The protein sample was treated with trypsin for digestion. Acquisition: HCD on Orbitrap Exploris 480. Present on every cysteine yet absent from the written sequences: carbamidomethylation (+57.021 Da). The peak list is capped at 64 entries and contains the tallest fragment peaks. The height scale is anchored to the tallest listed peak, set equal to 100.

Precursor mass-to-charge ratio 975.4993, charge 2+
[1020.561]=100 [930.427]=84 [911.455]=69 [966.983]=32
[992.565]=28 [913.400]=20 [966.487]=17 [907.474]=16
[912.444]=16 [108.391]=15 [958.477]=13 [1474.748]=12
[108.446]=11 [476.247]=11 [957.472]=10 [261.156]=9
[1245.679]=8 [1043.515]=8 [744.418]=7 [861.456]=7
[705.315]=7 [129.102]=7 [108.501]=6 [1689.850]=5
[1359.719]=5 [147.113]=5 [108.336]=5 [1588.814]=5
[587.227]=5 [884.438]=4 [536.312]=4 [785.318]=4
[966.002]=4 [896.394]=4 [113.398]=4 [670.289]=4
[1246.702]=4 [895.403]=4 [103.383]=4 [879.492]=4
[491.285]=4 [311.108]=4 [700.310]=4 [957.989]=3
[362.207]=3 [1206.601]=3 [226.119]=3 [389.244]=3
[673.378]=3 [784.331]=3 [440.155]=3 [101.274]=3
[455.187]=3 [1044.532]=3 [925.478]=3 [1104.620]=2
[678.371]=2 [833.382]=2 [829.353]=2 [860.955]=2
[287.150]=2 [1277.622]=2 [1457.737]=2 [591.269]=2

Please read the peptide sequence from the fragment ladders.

Given a precursor m/z of 975.4993 and a charge of 2+, the neutral mass equals 1948.984 Da.

Take water plus a proton (19.018) as the start and read the y series from the C-terminus:
y1 147.113: +128.095 = K
y2 261.156: +114.043 = N
y3 362.207: +101.051 = T
y4 476.247: +114.040 = N
y5 591.269: +115.022 = D
y6 705.315: +114.046 = N
y7 833.382: +128.067 = Q
y8 930.427: +97.045 = P
y9 1043.515: +113.088 = L/I
y11 1277.622: +234.107 = maybe A + Y, or F + S, or H + P; order not shown
Subtract the last y ion from the whole peptide (MH+): 672.37 = a stretch of undetermined residues

b ions: N-terminus first, starting mass one proton (1.007):
b(n) 673.378: +672.371 = a stretch of undetermined residues
b(n) 744.418: +71.040 = A
b(n) 907.474: +163.056 = Y
b(n) 1020.561: +113.087 = L/I
b(n) 1245.679: +225.118 = maybe P + Q; order not shown
b(n) 1359.719: +114.040 = N
b(n) 1474.748: +115.029 = D
b(n) 1689.850: +215.102 = maybe N + T, or Q + S; order not shown
Interval from the last b ion to the full peptide (MH+ less H2O): 242.13 = maybe E + L/I, or K + N; order not shown

Together the steps give [gap 672.371]AYLPQNDNTNK, with each open stretch written as its mass. Mass does not tell L from I, so L stands for either.

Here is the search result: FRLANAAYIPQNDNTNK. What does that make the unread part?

The gap of 672.371 is FRLANA, calculated 672.371.
Peptide mass: 1948.976 Da (calculated).

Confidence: 0.99
Peak identities: 129.10 -> y1-H2O | 147.11 -> y1 | 226.12 -> internal-PQ | 261.16 -> y2 | 287.15 -> b2-NH3 | 362.21 -> y3 | 455.19 -> internal-PQND | 476.25 -> y4 | 591.27 -> y5 | 673.38 -> b6 | 705.32 -> y6 | 744.42 -> b7 | 833.38 -> y7 | 879.49 -> a8 | 907.47 -> b8 | 913.40 -> y8-NH3 | 930.43 -> y8 | 966.49 -> prec-H2O++ | 966.98 -> prec-NH3++ | 992.57 -> a9 | 1020.56 -> b9 | 1043.52 -> y9 | 1245.68 -> b11 | 1277.62 -> y11 | 1359.72 -> b12 | 1457.74 -> b13-NH3 | 1474.75 -> b13 | 1588.81 -> b14 | 1689.85 -> b15